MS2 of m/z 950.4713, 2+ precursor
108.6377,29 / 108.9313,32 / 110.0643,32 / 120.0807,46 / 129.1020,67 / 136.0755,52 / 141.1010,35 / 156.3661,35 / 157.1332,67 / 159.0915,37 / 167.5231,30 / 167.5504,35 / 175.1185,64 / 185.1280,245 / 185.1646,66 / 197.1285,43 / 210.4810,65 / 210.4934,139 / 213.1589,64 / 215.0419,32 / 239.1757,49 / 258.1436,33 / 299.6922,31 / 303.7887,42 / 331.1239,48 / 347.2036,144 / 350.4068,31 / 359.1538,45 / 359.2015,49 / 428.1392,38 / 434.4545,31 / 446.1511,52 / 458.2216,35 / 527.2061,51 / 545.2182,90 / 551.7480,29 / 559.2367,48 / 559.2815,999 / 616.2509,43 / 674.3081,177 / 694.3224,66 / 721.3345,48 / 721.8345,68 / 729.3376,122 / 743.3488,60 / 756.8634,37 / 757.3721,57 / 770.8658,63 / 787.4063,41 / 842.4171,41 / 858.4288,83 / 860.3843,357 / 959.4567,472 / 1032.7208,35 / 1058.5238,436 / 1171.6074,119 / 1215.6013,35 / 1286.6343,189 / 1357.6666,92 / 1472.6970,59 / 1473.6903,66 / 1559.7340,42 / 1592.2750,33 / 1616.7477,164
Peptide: IAVGSDADIVVWDPDATR
P(correct): 0.90
Theoretical neutral mass: 1898.9374 Da | Matched intensity: 68% | Bond coverage: 14 of 17 | From protein: dihydropyrimidinase (LOC116307765, A0A6P8JAU8) | Residues: 395-412 | Neutral mass: 1898.928 Da
Fragment matches:
108.6377,29 = n/a / 108.9313,32 = n/a / 110.0643,32 = n/a / 120.0807,46 = n/a / 129.1020,67 = n/a / 136.0755,52 = n/a / 141.1010,35 = n/a / 156.3661,35 = n/a / 157.1332,67 = a2 / 159.0915,37 = Imm-W / 167.5231,30 = n/a / 167.5504,35 = n/a / 175.1185,64 = y1 / 185.1280,245 = b2 / 185.1646,66 = int. IV-28 / 197.1285,43 = n/a / 210.4810,65 = n/a / 210.4934,139 = n/a / 213.1589,64 = int. IV / 215.0419,32 = n/a / 239.1757,49 = n/a / 258.1436,33 = n/a / 299.6922,31 = n/a / 303.7887,42 = n/a / 331.1239,48 = int. GSDA / 347.2036,144 = y3 / 350.4068,31 = n/a / 359.1538,45 = int. VGSD / 359.2015,49 = n/a / 428.1392,38 = n/a / 434.4545,31 = n/a / 446.1511,52 = n/a / 458.2216,35 = n/a / 527.2061,51 = n/a / 545.2182,90 = n/a / 551.7480,29 = n/a / 559.2367,48 = n/a / 559.2815,999 = y5 / 616.2509,43 = n/a / 674.3081,177 = y6 / 694.3224,66 = n/a / 721.3345,48 = n/a / 721.8345,68 = n/a / 729.3376,122 = b8 / 743.3488,60 = n/a / 756.8634,37 = n/a / 757.3721,57 = n/a / 770.8658,63 = n/a / 787.4063,41 = n/a / 842.4171,41 = b9 / 858.4288,83 = n/a / 860.3843,357 = y7 / 959.4567,472 = y8 / 1032.7208,35 = n/a / 1058.5238,436 = y9 / 1171.6074,119 = y10 / 1215.6013,35 = n/a / 1286.6343,189 = y11 / 1357.6666,92 = y12 / 1472.6970,59 = y13 / 1473.6903,66 = y13+i / 1559.7340,42 = y14 / 1592.2750,33 = n/a / 1616.7477,164 = y15

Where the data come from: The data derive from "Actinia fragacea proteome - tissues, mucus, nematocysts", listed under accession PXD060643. The sample was obtained from Actinia fragacea. Conditions of this sample: material: nematocysts; extract: SDT buffer protein extract, trypsin digest. The enzyme used for digestion was trypsin. Instrument | Q Exactive HF.